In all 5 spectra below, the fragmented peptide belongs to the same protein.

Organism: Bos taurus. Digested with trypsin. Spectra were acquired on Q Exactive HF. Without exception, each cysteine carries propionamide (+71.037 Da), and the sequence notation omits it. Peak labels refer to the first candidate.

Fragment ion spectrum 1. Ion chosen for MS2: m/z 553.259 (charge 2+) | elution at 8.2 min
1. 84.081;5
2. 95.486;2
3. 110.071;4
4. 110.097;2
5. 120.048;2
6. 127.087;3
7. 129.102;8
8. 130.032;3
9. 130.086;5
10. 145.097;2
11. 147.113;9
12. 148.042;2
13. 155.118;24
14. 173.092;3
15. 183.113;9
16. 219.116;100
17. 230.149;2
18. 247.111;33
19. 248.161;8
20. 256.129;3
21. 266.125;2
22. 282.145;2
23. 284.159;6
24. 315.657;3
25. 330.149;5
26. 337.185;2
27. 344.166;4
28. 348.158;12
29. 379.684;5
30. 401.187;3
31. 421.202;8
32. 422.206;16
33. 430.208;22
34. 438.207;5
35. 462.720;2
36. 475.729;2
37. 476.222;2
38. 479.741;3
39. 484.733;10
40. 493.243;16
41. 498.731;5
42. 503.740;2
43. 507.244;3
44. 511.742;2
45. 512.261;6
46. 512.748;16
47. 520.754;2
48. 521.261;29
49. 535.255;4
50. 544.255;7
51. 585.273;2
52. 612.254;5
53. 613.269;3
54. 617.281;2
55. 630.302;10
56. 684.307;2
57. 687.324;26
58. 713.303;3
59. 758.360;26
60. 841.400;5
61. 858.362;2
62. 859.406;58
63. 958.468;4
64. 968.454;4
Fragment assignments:
  147.113 y1 +K
  248.161 y2 +T
  422.206 y3 +C
  493.243 y4 +A
  630.302 y5 +H
  315.657 y5^2
  687.324 y6 +G
  344.166 y6^2
  758.360 y7 +A
  379.684 y7^2
  859.406 y8 +T
  430.208 y8^2
  958.468 y9 +V
  479.741 y9^2
  247.111 b2 +M[Oxidation]V
  348.158 b3 +T
  476.222 b5 +AG
  613.269 b6 +H
  684.307 b7 +A
  858.362 b8 +C
  129.102 y1-H2O
  130.086 y1-NH3
  230.149 y2-H2O
  841.400 y8-H2O
  421.202 y8-H2O^2
  183.113 b2-CH4SO
  284.159 b3-CH4SO
  330.149 b3-H2O
  401.187 b4-H2O
  120.048 a1
  219.116 a2
  521.261 p-CH4SO^2
  544.255 p-H2O^2
  145.097 internal TA-CO
  173.092 internal TA
  266.125 internal AGH
  84.081 immonium K-NH3
  110.071 immonium H
Proposed peptide: M[Oxidation]VTAGHACTK
Probability correct: 0.99

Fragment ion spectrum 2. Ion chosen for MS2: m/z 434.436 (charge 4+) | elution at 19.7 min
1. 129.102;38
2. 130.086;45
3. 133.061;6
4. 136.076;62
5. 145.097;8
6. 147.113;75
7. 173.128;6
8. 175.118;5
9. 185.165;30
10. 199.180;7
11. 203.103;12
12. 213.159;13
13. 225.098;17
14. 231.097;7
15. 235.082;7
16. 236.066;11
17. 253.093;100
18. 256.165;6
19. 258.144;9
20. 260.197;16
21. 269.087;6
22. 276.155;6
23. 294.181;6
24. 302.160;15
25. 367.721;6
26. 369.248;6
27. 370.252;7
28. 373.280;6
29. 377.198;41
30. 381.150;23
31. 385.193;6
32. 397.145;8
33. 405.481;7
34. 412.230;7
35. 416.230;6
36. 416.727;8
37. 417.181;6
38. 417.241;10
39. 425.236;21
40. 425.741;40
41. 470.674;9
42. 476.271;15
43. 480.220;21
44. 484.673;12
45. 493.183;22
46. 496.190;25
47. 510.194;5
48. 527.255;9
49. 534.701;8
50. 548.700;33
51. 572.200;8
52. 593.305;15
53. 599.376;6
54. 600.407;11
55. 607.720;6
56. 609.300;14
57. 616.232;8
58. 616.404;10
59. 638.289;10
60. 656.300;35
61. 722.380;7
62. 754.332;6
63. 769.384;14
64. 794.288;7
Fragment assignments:
  147.113 y1 +K
  276.155 y2 +E
  476.271 y4 +VT
  397.145 b4
  794.288 b7 +MEH
  484.673 b8^2 +C
  548.700 b9^2 +Q
  129.102 y1-H2O
  130.086 y1-NH3
  258.144 y2-H2O
  136.076 immonium Y
Proposed peptide: GSHDMEHCQYVTEK
Probability correct: 0.99

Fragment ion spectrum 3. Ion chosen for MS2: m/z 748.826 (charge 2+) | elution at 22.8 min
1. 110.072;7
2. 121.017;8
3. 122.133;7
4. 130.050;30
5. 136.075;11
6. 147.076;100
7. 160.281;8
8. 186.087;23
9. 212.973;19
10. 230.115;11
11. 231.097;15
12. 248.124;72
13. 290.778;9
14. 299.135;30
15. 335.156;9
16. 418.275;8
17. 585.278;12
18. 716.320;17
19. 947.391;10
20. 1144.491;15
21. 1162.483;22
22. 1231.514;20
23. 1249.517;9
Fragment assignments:
  147.076 y1 +Q
  248.124 y2 +T
  335.156 y3 +S
  186.087 b2 +GQ
  585.278 b5 +YVH
  716.320 b6 +M
  947.391 b9 +GSS
  1162.483 b12 +GSA
  1249.517 b13 +S
  130.050 y1-NH3
  230.115 y2-H2O
  231.097 y2-NH3
  1144.491 b12-H2O
  1231.514 b13-H2O
  110.072 immonium H
  136.075 immonium Y
Proposed peptide: GQYVHMGSSGSASTQ
Probability correct: 0.99

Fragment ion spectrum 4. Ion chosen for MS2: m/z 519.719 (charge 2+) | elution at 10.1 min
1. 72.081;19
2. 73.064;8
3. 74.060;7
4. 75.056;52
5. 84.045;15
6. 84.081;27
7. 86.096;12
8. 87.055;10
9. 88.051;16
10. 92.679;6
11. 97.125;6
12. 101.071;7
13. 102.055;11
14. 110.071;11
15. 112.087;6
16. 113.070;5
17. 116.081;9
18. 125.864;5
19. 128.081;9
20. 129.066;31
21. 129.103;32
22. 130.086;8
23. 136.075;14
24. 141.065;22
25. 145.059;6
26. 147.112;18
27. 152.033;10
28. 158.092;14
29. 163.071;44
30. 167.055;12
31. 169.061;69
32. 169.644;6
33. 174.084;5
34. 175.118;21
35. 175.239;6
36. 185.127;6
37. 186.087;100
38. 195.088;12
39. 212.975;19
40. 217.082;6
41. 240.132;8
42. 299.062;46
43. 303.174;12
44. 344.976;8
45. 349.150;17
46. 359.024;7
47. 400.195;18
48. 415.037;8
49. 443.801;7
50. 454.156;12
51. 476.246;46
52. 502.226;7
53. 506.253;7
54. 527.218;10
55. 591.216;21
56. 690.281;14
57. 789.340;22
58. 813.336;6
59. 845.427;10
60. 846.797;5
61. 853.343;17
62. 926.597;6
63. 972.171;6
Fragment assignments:
  163.071 y2 +SG
  454.156 y5 +M[Oxidation]GS
  591.216 y6 +H
  690.281 y7 +V
  853.343 y8 +Y
  186.087 b2 +GQ
  349.150 b3 +Y
  789.340 b7
  145.059 y2-H2O
  527.218 y6-CH4SO
  169.061 b2-NH3
  158.092 a2
  400.195 internal YVH
  72.081 immonium V
  84.045 immonium Q-NH3
  101.071 immonium Q
  110.071 immonium H
  136.075 immonium Y
Proposed peptide: GQYVHM[Oxidation]GSSG
Probability correct: 0.98

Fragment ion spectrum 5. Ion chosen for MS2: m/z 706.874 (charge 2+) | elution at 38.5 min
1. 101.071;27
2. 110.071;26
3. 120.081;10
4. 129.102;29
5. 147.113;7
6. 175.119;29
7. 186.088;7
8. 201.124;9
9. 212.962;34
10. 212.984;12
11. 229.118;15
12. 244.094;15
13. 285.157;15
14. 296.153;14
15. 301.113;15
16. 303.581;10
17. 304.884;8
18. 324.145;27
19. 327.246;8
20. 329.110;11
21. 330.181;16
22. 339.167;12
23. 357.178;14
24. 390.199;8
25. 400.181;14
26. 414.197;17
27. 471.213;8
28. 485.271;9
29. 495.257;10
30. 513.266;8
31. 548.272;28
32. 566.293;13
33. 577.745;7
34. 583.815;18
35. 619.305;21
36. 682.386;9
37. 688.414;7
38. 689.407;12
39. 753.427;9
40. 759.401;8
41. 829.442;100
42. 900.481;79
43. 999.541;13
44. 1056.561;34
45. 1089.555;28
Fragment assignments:
  390.199 y3 +NKE
  548.272 y5 +GT
  619.305 y6 +A
  829.442 y8 +PL
  900.481 y9 +A
  999.541 y10 +V
  1056.561 y11 +G
  229.118 b2 +LD
  357.178 b3 +Q
  414.197 b4 +G
  513.266 b5 +V
  583.815 y12-H2O^2
  339.167 b3-H2O
  495.257 b5-H2O
  566.293 b6-H2O
  201.124 a2
  485.271 a5
  186.088 internal QG
  244.094 internal DQ
  285.157 internal QGV
  301.113 internal DQG
  400.181 internal DQGV
  101.071 immonium Q
Proposed peptide: LDQGVAPLAGTNKE
Probability correct: 0.99

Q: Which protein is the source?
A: Fructose-bisphosphate aldolase B (ALDOB, Q3T0S5).

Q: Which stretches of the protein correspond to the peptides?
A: LDQGVAPLAGTNKE (109-122), GSHDMEHCQYVTEK (195-208), MVTAGHACTK (233-242), GQYVHMGSSG (341-350), GQYVHMGSSGSASTQ (341-355).

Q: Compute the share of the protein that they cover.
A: 15% coverage, from 53 of 364 residues.